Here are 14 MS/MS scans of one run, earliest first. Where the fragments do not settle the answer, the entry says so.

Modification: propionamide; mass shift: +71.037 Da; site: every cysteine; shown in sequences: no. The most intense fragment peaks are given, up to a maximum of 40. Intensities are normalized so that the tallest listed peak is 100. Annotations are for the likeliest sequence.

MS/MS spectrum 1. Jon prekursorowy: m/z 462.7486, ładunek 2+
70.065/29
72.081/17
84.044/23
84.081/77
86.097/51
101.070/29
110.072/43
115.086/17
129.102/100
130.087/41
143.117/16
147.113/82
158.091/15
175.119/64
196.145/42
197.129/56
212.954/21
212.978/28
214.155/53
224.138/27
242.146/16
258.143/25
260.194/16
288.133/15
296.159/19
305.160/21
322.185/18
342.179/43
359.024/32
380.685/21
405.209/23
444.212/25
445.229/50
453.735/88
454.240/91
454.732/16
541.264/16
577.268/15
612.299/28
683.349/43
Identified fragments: 84.04 = Imm-E-H2O; 84.08 = Imm-K-NH3; 86.10 = Imm-L/I; 101.07 = a1; 110.07 = Imm-H; 129.10 = y1-H2O; 130.09 = y1-NH3; 147.11 = y1; 214.16 = a2; 224.14 = b2-H2O; 242.15 = b2; 258.14 = y2-H2O; 296.16 = b3-NH3; 342.18 = y6^2; 380.69 = b7-H2O^2; 453.74 = p-H2O^2; 454.24 = p-NH3^2; 541.26 = y4; 612.30 = y5; 683.35 = y6
Proposed sequence: QLAAQHEK
Confidence in the match: confident, 98%

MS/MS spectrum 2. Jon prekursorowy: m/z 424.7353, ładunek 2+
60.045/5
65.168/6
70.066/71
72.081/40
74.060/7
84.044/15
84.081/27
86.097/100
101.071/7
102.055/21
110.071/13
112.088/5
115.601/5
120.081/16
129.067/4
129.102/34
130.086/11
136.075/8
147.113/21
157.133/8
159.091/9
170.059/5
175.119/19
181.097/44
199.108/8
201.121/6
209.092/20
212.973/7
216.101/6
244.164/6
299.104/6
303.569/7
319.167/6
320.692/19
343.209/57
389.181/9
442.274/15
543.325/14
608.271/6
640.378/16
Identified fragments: 70.07 = Imm-P; 72.08 = Imm-V; 74.06 = Imm-T; 84.04 = a1; 101.07 = Imm-Q; 112.09 = Imm-R-NH3; 175.12 = y1; 181.10 = a2; 199.11 = internal PT; 201.12 = internal TV; 209.09 = b2; 320.69 = y6^2; 343.21 = y3; 389.18 = b4-H2O; 442.27 = y4; 543.33 = y5; 640.38 = y6
Proposed sequence: [-17.0265]-QPPTVPAR
Confidence in the match: confident, 99%

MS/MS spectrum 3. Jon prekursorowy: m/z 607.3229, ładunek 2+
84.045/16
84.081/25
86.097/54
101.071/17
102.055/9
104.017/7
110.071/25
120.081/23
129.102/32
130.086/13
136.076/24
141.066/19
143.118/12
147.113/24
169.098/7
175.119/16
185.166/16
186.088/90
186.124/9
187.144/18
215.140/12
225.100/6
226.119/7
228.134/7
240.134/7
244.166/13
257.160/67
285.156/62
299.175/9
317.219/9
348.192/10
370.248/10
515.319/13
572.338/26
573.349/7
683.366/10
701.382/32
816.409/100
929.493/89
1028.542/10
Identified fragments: 84.05 = Imm-E-H2O; 84.08 = Imm-K-NH3; 86.10 = Imm-L/I; 102.06 = Imm-E; 129.10 = y1-H2O; 130.09 = y1-NH3; 147.11 = y1; 186.09 = b3; 228.13 = internal GAV; 257.16 = a4; 285.16 = b4; 317.22 = y3; 515.32 = y5; 572.34 = y6; 683.37 = y7-H2O; 701.38 = y7; 816.41 = y8; 929.49 = y9
Proposed sequence: GGAVIDEGPTGIK
Confidence in the match: confident, 99%

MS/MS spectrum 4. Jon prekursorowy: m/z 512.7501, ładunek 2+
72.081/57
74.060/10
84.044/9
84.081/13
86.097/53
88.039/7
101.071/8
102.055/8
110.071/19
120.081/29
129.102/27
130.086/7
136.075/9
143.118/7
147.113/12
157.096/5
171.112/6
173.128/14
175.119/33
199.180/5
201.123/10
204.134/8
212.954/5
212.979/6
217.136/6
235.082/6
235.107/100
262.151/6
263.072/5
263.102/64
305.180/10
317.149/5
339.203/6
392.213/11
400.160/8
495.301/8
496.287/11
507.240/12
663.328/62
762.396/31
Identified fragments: 72.08 = Imm-V; 74.06 = Imm-T; 84.08 = Imm-K-NH3; 88.04 = a1; 120.08 = Imm-F; 129.10 = y1-H2O; 130.09 = y1-NH3; 147.11 = y1; 157.10 = internal VG; 204.13 = y2; 235.11 = a2; 263.10 = b2; 305.18 = y3; 392.21 = y4; 507.24 = y5; 663.33 = y7; 762.40 = y8
Proposed sequence: DFVGVDSTGK
Confidence in the match: confident, 99%

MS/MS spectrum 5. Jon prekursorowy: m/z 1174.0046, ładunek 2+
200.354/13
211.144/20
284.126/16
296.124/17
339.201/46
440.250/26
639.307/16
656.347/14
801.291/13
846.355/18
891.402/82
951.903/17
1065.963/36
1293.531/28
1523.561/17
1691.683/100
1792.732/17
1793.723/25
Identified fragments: 211.14 = internal PL; 284.13 = internal PAD; 296.12 = b3-H2O; 339.20 = internal PLQ; 440.25 = internal PLQT; 846.36 = y17^2; 891.40 = y9; 951.90 = y19-H2O^2; 1065.96 = y21^2; 1293.53 = y13; 1691.68 = y17; 1792.73 = y18; 1793.72 = y18 13C
Proposed sequence: ESPLQTPADDGSEEPGSETSDAK
Confidence in the match: possible, 60%

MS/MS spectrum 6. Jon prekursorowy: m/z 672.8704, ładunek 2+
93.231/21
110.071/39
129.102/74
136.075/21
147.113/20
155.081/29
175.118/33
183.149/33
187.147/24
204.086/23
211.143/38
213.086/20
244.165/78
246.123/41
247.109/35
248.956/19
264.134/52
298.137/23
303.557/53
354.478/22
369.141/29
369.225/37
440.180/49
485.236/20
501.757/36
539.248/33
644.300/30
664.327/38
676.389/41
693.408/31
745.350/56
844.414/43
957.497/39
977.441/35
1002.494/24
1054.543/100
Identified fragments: 175.12 = y1; 213.09 = a2; 369.14 = b3; 369.23 = y3; 440.18 = b4; 539.25 = b5; 676.39 = y6-NH3; 693.41 = y6
Proposed sequence: [-17.0265]-QEQAVLPARPPR
Confidence in the match: confident, 99%
Apparently also in the isolation window: QYPLVTPNEER (2+, m/z 673.34): 644.30 = y5; 745.35 = y6; 844.41 = y7; 957.50 = y8

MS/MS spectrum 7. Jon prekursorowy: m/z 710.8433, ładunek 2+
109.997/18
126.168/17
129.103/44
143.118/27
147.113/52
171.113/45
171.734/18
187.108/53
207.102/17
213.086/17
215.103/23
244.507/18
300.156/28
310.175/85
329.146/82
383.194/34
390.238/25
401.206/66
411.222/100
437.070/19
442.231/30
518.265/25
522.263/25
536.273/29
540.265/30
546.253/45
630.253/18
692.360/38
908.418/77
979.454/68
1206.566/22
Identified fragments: 129.10 = y1-H2O; 147.11 = y1; 187.11 = a2; 215.10 = b2; 329.15 = b3; 390.24 = y4; 442.23 = b4; 908.42 = y9; 979.45 = y10
Proposed sequence: DVNLASCAADGSVK
Confidence in the match: probable, 90%

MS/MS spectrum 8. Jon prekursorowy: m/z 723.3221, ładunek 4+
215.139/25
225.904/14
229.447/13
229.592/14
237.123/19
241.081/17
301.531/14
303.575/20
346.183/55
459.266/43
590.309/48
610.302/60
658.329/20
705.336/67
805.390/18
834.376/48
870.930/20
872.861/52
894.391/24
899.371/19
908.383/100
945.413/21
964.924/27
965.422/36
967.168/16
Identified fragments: 215.14 = b2; 346.18 = y3; 459.27 = y4; 590.31 = y5; 705.34 = y6; 834.38 = y7; 872.86 = b15^2; 899.37 = b16-H2O^2; 908.38 = b16^2; 945.41 = y8-NH3; 964.92 = b17^2; 965.42 = b17^2 13C
Proposed sequence: LTDTSKDEENHEESEALQEDMLGNR
Confidence in the match: probable, 90%

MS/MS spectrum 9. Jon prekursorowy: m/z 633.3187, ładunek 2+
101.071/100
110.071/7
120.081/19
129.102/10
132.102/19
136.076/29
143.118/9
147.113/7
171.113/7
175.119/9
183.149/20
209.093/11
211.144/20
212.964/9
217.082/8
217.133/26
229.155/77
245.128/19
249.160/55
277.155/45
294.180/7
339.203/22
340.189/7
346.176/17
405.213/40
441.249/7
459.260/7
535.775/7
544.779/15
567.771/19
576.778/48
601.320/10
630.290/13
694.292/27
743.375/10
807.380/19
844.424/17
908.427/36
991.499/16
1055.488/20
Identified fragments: 120.08 = Imm-F; 175.12 = y1; 183.15 = a2; 211.14 = b2; 346.18 = internal PFT; 441.25 = b4-H2O; 459.26 = b4; 544.78 = y10-CH4SO^2; 567.77 = y10-H2O^2; 576.78 = y10^2; 601.32 = p-CH4SO^2; 694.29 = y6; 743.38 = y7-CH4SO; 807.38 = y7; 844.42 = y8-CH4SO; 908.43 = y8; 991.50 = y9-CH4SO; 1055.49 = y9
Proposed sequence: IPFTLSM[+15.9949]NNGR
Confidence in the match: confident, 99%

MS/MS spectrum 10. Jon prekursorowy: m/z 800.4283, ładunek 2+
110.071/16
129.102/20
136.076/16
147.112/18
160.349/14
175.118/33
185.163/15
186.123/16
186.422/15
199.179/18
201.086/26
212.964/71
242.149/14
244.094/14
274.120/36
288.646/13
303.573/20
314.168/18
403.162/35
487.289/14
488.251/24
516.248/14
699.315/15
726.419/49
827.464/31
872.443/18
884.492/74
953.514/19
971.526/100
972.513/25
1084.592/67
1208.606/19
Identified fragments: 175.12 = y1; 201.09 = internal AE; 242.15 = internal QL; 274.12 = b3; 314.17 = internal AEI; 403.16 = b4; 487.29 = y4; 488.25 = a5; 516.25 = b5; 726.42 = y7; 827.46 = y8; 884.49 = y9; 953.51 = y10-H2O; 971.53 = y10; 1084.59 = y11
Proposed sequence: MAAEILSGTPAAAQLR
Confidence in the match: confident, 99%

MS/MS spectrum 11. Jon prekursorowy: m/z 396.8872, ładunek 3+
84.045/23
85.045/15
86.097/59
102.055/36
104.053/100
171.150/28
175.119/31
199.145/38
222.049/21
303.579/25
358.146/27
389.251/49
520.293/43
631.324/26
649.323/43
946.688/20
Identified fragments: 84.05 = Imm-E-H2O; 86.10 = Imm-L/I; 102.06 = Imm-E; 104.05 = Imm-M; 171.15 = a2; 175.12 = y1; 199.15 = b2; 358.15 = internal PME; 389.25 = y3; 520.29 = y4; 631.32 = y5-H2O
Proposed sequence: VVLPMEMTIR
Confidence in the match: confident, 99%

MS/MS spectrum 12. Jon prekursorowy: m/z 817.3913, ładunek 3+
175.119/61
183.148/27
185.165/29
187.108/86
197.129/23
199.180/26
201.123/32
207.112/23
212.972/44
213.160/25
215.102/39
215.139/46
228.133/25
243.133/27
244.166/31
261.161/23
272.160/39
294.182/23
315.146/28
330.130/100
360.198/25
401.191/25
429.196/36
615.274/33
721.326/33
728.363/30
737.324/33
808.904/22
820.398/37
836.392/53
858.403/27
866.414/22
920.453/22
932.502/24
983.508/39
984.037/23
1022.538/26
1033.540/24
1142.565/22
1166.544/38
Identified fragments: 175.12 = y1; 187.11 = a2; 215.10 = b2; 330.13 = b3; 360.20 = y3; 429.20 = b4; 615.27 = b5; 728.36 = b6; 737.32 = y6; 836.39 = y7; 1166.54 = y11
Proposed sequence: DVDVWLWQLEGSSVVTM[+15.9949]EGQR
Confidence in the match: confident, 99%

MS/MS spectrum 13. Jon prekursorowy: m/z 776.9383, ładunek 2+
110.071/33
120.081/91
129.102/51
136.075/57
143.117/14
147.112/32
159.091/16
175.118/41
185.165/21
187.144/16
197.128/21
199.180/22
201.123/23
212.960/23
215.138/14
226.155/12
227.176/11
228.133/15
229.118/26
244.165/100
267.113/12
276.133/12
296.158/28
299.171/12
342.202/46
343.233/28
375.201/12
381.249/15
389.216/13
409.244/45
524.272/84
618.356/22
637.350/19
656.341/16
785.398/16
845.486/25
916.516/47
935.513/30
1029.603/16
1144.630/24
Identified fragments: 120.08 = Imm-F; 129.10 = y1-H2O; 147.11 = y1; 197.13 = internal VP; 199.18 = internal LL-CO; 201.12 = internal LD-CO; 226.16 = y2-H2O; 227.18 = internal LL; 228.13 = internal NL; 229.12 = internal LD; 244.17 = y2; 276.13 = internal FQ; 296.16 = b3; 299.17 = internal IAN; 342.20 = internal LLD; 343.23 = y3; 375.20 = internal NLF; 381.25 = a4; 389.22 = internal LFQ; 409.24 = b4; 524.27 = b5; 618.36 = y5; 637.35 = b6; 845.49 = y7; 916.52 = y8; 935.51 = b9; 1029.60 = y9; 1144.63 = y10
Proposed sequence: [-17.0265]-QALLDIANLFQVPK
Confidence in the match: confident, 99%

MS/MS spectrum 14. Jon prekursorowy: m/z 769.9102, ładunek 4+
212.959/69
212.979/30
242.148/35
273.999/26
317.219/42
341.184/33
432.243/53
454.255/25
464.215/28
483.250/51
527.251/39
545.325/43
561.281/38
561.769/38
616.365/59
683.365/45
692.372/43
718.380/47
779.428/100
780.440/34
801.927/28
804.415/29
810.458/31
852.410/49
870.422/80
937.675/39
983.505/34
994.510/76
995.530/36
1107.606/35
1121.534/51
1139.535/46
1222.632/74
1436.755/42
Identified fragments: 317.22 = y3; 432.24 = y4; 454.26 = y8^2; 527.25 = b5; 545.33 = y5; 616.37 = y6; 779.43 = y7; 852.41 = b8-H2O; 870.42 = b8; 983.51 = b9; 994.51 = y9; 995.53 = y19-NH3^2; 1107.61 = y10; 1139.54 = b11-H2O; 1222.63 = y11; 1436.76 = y13
Proposed sequence: SPENVIETISSLLASVTLDLSQYALDIGK
Confidence in the match: probable, 90%

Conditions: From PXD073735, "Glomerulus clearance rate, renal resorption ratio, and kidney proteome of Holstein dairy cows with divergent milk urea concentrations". The sample is from Bos taurus. Experimental condition: strain: German Holstein; material: kidney cortex and medulla; medium: total mixed ration, 15% crude protein. Cleaved with trypsin. Acquisition instrument: Q Exactive HF.